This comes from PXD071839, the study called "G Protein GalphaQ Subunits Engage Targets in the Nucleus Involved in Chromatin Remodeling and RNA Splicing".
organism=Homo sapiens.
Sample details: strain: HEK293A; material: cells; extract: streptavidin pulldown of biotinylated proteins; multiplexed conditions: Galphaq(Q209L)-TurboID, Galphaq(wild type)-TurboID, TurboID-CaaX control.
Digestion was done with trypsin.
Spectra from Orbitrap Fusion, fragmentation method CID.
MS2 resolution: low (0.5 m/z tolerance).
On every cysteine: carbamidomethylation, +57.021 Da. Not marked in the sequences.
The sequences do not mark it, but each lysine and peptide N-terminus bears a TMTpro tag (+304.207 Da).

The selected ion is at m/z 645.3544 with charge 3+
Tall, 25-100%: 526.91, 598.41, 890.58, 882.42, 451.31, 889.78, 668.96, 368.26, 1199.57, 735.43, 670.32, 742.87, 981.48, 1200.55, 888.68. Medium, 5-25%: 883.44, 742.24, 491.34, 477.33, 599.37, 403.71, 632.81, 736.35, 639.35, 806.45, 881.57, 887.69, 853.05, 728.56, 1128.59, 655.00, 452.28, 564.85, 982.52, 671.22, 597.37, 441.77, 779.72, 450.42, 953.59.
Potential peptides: {"AMYPDVFAHFK": 0.99}
PTMs: only the fixed ones
Elemental formula: C80[13C]14H138N16[15N]4O21S
Matched intensity: 76%
Backbone bonds with an ion: 8 of 10
Species: Homo sapiens
Stretches of unproven order: M2-Y3, P4-D5
Explained peaks: y1 451.31, y2 598.41, y3 735.43, y3²⁺ 368.26, y4 806.45, y4²⁺ 403.71, y5 953.59, y5²⁺ 477.33, y6²⁺ 526.91, y8²⁺ 632.81, y10²⁺ 779.72, b3 670.32, b5 882.42, b5²⁺ 441.77, b6 981.48, b6²⁺ 491.34, b7 1128.59, b7²⁺ 564.85, b8 1199.57, b9²⁺ 668.96, b10²⁺ 742.87, p-H2O³⁺ 639.35, y1 iso1 452.28, y2 iso1 599.37, b3 iso1 671.22, y3 iso1 736.35, b5 iso1 883.44, b6 iso1 982.52, b8 iso1 1200.55